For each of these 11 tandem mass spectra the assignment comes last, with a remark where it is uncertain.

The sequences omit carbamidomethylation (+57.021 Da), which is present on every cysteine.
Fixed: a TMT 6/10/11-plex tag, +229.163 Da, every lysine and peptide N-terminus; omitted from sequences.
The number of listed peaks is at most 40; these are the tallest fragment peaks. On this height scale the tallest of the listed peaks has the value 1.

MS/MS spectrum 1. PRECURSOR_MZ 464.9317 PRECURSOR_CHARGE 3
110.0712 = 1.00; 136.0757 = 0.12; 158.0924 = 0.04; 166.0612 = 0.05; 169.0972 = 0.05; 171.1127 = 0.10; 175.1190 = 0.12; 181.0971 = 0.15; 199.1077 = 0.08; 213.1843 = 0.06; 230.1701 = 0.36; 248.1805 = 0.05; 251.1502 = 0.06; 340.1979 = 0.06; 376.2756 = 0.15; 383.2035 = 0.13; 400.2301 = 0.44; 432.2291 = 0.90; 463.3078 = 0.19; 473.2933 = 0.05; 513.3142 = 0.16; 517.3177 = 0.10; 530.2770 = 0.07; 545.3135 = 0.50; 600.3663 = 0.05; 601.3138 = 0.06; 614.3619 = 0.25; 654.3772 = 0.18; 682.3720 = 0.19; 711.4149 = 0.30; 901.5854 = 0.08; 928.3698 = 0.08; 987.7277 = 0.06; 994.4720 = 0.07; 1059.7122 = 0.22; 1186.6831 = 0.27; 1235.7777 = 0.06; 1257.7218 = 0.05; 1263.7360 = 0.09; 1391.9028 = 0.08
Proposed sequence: SDLHPTLPAGR (0.99)
Elemental formula: C58[13C]4H102N17[15N]O18 | Matched intensity: 73% | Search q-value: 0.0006 | Precursor neutral mass: 1391.773 Da | Order not fixed by the main ion series: S1-D2, P8-G10
Labelled peaks: 110.0712 imm H, 432.2291 b2, 545.3135 b3, 400.2301 y4, 230.1701 whole tag, 711.4149 y7, 614.3619 y6, 682.3720 b4, 654.3772 a4, 513.3142 y5, 181.0971 PT-H2O internal, 383.2035 y4-NH3, 175.1190 y1, 171.1127 PT-CO internal, 517.3177 a3, 199.1077 PT internal, 530.2770 y10-NH3++, 251.1502 LH internal, 169.0972 PA internal, 158.0924 y1-NH3

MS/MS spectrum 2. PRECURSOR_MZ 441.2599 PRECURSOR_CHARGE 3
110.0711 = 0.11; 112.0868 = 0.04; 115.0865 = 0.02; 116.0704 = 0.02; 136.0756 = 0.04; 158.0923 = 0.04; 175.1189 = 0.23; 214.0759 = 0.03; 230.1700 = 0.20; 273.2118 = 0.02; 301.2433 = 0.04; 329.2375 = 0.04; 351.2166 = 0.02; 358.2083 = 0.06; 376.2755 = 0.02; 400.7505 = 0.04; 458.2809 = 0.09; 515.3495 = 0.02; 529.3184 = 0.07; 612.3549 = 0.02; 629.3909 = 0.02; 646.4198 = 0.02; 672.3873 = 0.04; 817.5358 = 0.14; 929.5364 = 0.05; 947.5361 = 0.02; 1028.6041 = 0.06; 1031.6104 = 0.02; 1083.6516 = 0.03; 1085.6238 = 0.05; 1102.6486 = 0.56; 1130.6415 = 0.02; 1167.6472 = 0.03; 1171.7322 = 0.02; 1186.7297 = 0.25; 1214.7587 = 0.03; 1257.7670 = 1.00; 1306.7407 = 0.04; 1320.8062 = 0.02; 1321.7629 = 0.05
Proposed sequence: VEAM[Oxidation]NKR (0.98)
Elemental formula: C50[13C]8H102N14[15N]2O16S | Matched intensity: 26% | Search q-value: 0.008 | Precursor neutral mass: 1320.758 Da | Order not fixed by the main ion series: N5-K6
Labelled peaks: 175.1189 y1, 230.1700 whole tag, 458.2809 b2, 529.3184 b3, 929.5364 y6-CH4SO, 1321.7629 prec, 329.2375 b1, 112.0868 imm R-NH3, 301.2433 a1, 158.0923 y1-NH3, 1083.6516 b6-CH4SO, 646.4198 y3, 629.3909 y3-NH3, 612.3549 b4-CH4SO, 515.3495 y2-NH3

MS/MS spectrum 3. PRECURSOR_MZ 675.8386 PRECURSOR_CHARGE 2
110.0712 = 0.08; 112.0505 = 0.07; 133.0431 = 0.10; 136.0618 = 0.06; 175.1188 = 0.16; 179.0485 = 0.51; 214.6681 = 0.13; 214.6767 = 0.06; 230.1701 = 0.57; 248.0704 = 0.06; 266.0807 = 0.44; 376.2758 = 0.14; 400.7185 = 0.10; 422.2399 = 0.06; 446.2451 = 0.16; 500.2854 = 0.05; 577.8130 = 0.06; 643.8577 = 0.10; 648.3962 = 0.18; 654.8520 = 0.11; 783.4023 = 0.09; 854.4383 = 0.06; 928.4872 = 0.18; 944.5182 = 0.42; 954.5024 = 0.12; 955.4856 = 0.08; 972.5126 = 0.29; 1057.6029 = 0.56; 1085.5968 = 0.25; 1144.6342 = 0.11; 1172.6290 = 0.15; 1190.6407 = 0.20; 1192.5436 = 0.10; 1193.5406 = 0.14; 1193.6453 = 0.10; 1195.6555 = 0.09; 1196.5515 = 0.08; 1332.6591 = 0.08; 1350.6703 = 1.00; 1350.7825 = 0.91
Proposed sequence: MRPGEATLSC (0.90)
Elemental formula: C52[13C]4H96N15[15N]O18S2 | Matched intensity: 61% | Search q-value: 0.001 | Precursor neutral mass: 1349.663 Da | Order not fixed by the main ion series: M1-E5, A6-T7
Labelled peaks: 1350.6703 prec, 230.1701 whole tag, 1057.6029 a8, 179.0485 y1, 266.0807 y2, 944.5182 a7, 972.5126 b7, 1085.5968 b8, 1172.6290 b9, 954.5024 b7-H2O, 1144.6342 a9, 400.7185 b5++, 133.0431 imm C(cam), 783.4023 b5-NH3, 955.4856 b7-NH3, 854.4383 b6-NH3, 248.0704 y2-H2O, 577.8130 b9-H2O++, 500.2854 b2-NH3

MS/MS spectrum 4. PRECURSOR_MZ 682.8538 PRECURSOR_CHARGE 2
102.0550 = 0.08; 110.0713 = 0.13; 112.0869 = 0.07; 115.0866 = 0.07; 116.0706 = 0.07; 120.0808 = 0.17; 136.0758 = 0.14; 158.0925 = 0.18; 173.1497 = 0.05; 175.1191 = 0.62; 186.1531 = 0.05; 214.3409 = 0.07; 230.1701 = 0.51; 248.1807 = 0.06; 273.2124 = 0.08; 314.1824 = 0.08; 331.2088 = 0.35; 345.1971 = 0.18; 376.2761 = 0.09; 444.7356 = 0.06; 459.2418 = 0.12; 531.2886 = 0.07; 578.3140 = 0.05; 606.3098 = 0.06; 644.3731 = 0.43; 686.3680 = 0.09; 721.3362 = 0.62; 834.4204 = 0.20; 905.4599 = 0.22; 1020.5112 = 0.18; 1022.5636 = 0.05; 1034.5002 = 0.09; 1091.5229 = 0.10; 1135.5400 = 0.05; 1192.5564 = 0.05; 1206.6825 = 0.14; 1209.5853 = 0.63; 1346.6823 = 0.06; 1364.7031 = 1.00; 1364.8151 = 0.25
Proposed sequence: DNFDIAEGVR (0.99)
Elemental formula: C56[13C]4H94N15[15N]O20 | Matched intensity: 72% | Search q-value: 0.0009 | Precursor neutral mass: 1363.693 Da | Order not fixed by the main ion series: none
Labelled peaks: 1364.7031 prec, 175.1191 y1, 721.3362 b4, 230.1701 whole tag, 644.3731 y6, 331.2088 y3, 905.4599 b6, 834.4204 b5, 345.1971 b1, 1020.5112 y9, 158.0925 y1-NH3, 120.0808 imm F, 459.2418 b2, 1091.5229 b8, 1034.5002 b7, 102.0550 imm E, 314.1824 y3-NH3, 112.0869 imm R-NH3, 531.2886 y5, 606.3098 b3, 444.7356 y8-H2O++, 578.3140 a3

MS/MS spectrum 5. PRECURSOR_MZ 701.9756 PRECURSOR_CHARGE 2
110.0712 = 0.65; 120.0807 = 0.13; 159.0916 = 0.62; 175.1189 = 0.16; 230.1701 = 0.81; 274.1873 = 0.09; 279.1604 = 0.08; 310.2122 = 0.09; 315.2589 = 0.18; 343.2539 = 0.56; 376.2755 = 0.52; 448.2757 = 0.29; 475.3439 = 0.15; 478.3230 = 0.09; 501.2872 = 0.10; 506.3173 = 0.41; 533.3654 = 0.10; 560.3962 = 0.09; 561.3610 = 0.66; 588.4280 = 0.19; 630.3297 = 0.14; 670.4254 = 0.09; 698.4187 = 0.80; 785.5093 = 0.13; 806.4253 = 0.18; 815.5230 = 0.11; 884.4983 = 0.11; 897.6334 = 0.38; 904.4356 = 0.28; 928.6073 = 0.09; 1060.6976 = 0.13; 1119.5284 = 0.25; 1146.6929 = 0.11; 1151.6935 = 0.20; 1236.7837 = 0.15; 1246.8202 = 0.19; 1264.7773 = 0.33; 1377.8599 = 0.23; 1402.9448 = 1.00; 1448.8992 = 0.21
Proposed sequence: LYPVLLVK (0.99)
Elemental formula: C64[13C]8H121N11[15N]2O14 | Matched intensity: 42% | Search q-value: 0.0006 | Precursor neutral mass: 1401.937 Da | Order not fixed by the main ion series: P3-L5
Labelled peaks: 1402.9448 prec, 230.1701 whole tag, 343.2539 b1, 376.2755 y1, 506.3173 b2, 897.6334 y6, 588.4280 y3, 315.2589 a1, 475.3439 y2, 1060.6976 y7, 815.5230 b5, 310.2122 PVL internal, 928.6073 b6, 478.3230 a2

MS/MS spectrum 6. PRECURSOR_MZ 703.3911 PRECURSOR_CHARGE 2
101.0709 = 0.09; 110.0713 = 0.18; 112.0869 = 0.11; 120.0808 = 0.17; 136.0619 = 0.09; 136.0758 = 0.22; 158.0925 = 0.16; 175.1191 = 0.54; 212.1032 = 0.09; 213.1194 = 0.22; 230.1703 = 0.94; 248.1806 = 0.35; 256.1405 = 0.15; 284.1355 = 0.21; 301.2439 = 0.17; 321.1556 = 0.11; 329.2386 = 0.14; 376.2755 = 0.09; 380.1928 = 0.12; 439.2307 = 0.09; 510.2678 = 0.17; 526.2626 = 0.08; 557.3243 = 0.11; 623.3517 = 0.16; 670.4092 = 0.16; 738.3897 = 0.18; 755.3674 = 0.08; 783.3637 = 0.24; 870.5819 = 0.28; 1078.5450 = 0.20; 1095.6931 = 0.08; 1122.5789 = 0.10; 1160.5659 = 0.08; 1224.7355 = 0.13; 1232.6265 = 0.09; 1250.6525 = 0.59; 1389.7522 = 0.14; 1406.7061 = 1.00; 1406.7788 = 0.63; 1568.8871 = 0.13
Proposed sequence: VNNLFNTQAR (0.90)
Elemental formula: C58[13C]4H101N18[15N]O18 | Matched intensity: 29% | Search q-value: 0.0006 | Precursor neutral mass: 1404.768 Da | Order not fixed by the main ion series: F5-A9
Labelled peaks: 230.1703 whole tag, 175.1191 y1, 120.0808 imm F, 301.2439 a1, 670.4092 b4, 158.0925 y1-NH3, 329.2386 b1, 557.3243 b3, 112.0869 imm R-NH3, 101.0709 imm Q

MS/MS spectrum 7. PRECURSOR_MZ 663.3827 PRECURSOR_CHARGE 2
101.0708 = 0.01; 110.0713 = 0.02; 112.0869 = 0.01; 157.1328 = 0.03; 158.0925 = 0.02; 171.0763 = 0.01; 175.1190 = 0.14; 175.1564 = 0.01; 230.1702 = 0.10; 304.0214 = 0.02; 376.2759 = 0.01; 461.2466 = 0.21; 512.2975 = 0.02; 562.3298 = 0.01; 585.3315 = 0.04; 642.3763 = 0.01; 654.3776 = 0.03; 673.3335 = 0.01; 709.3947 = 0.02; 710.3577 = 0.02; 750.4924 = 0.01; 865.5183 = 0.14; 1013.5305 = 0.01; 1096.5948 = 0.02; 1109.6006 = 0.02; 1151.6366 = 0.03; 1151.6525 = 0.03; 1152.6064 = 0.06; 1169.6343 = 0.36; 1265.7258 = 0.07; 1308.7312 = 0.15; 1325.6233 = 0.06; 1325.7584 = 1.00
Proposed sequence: YKDSAQR (0.90)
Elemental formula: C52[13C]8H98N14[15N]2O17 | Matched intensity: 63% | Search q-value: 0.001 | Precursor neutral mass: 1324.751 Da | Order not fixed by the main ion series: Y1-K2, S4-A5
Labelled peaks: 1325.7584 prec, 461.2466 y4, 865.5183 b3, 175.1190 y1, 230.1702 whole tag, 1151.6525 b6, 654.3776 prec-H2O++, 158.0925 y1-NH3, 512.2975 b5++, 112.0869 imm R-NH3, 101.0708 imm Q, 750.4924 b2

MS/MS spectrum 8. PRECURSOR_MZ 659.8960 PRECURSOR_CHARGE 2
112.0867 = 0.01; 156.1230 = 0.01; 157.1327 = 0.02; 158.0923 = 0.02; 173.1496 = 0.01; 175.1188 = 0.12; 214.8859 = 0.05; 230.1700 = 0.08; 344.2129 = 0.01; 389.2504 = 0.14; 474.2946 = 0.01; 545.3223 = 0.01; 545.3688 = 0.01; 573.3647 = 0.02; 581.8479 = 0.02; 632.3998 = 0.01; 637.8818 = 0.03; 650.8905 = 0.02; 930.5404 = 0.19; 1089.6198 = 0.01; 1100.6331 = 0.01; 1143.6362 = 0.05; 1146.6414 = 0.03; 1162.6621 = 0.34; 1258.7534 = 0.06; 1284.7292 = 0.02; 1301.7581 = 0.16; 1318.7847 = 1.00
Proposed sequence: NKNDLTR (0.85)
Elemental formula: C50[13C]8H101N15[15N]2O17 | Matched intensity: 64% | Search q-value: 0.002 | Precursor neutral mass: 1317.777 Da | Order not fixed by the main ion series: K2-D4, L5-T6
Labelled peaks: 1318.7847 prec, 930.5404 b4, 389.2504 y3, 175.1188 y1, 230.1700 whole tag, 650.8905 prec-H2O++, 158.0923 y1-NH3, 112.0867 imm R-NH3, 344.2129 b1

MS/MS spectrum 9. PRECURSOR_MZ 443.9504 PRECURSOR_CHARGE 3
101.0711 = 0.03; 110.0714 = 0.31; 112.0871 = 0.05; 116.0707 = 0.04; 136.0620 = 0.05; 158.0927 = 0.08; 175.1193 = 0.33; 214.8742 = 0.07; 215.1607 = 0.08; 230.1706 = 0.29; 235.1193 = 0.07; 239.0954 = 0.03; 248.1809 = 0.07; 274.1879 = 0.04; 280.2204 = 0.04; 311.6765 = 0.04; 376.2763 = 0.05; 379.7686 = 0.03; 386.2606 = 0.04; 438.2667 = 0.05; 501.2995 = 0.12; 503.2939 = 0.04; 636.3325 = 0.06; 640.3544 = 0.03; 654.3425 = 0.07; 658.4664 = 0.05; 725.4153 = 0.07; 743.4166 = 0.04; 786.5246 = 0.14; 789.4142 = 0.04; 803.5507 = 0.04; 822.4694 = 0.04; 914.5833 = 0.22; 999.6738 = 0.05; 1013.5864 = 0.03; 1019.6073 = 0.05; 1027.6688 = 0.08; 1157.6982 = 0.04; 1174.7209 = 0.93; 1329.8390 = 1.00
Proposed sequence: KAQQLQR (0.70) / AKQQIQR (0.25)
More than one sequence is compatible with the scan.
Precursor neutral mass: 1328.829 Da
Labelled peaks under the best match: 1329.8390 prec, 175.1193 y1, 230.1706 whole tag, 914.5833 b4, 786.5246 b3, 158.0927 y1-NH3, 1027.6688 b5, 112.0871 imm R-NH3, 658.4664 b2, 999.6738 a5, 743.4166 y6, 101.0711 imm Q

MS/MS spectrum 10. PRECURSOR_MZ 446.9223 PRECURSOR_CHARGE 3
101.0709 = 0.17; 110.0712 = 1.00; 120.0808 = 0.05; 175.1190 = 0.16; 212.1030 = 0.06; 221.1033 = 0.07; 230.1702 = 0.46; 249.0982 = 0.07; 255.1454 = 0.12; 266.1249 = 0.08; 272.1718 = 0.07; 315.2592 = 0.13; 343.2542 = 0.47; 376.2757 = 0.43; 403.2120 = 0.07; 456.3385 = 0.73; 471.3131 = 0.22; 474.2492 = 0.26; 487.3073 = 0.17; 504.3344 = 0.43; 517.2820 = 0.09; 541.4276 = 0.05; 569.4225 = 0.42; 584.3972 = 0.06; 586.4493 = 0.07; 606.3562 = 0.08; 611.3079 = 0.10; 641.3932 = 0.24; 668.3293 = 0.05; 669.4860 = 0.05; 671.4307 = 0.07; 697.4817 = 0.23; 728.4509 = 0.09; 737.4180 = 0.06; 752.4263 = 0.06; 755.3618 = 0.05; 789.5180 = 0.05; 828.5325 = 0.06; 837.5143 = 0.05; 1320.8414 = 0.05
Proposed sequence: LQLSGHAMPR (0.99)
Elemental formula: C55[13C]4H100N17[15N]O15S | Matched intensity: 50% | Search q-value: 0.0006 | Precursor neutral mass: 1337.745 Da | Order not fixed by the main ion series: none
Labelled peaks: 110.0712 imm H, 343.2542 b1, 230.1702 whole tag, 474.2492 y4, 471.3131 b2, 101.0709 imm Q, 175.1190 y1, 315.2592 a1, 255.1454 y2-NH3, 611.3079 y5, 728.4509 b5, 266.1249 GHA internal, 403.2120 y3, 272.1718 y2, 671.4307 b4, 584.3972 b3, 755.3618 y7, 668.3293 y6

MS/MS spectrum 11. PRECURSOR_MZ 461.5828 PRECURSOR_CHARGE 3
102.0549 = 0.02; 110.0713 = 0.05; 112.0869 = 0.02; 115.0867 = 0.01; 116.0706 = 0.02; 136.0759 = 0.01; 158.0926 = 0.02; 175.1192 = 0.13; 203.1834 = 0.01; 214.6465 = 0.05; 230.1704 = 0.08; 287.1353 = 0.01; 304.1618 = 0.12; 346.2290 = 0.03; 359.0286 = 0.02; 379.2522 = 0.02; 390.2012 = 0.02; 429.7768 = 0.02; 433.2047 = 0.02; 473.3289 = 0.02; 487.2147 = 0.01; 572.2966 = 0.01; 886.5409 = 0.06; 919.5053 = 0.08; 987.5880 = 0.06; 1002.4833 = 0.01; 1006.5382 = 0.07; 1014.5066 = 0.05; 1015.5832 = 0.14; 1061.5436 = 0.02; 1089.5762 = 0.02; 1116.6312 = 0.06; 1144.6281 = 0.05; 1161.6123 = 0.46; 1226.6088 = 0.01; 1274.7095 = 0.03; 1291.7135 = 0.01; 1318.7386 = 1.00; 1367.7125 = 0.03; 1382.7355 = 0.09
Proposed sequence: M[Oxidation]SKEEER (0.85)
Elemental formula: C51[13C]8H101N13[15N]2O20S | Matched intensity: 30% | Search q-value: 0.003 | Precursor neutral mass: 1381.727 Da | Order not fixed by the main ion series: K3-E4
Labelled peaks: 1015.5832 b5-CH4SO, 175.1192 y1, 304.1618 y2, 1382.7355 prec, 919.5053 y5, 230.1704 whole tag, 1006.5382 y6, 886.5409 b4-CH4SO, 1144.6281 b6-CH4SO, 112.0869 imm R-NH3, 158.0926 y1-NH3, 102.0549 imm E, 433.2047 y3, 287.1353 y2-NH3

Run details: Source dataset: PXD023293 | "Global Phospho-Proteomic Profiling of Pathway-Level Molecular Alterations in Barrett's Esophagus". Species of origin: Homo sapiens. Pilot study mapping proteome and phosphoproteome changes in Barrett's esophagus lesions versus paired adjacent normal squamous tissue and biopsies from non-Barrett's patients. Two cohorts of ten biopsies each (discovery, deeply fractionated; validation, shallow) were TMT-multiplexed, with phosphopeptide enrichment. Enzyme used for proteolysis: trypsin. What were the spectra measured on? Q Exactive HF-X. Multiply charged fragments may be listed at their singly charged m/z, since the data were charge-deconvoluted.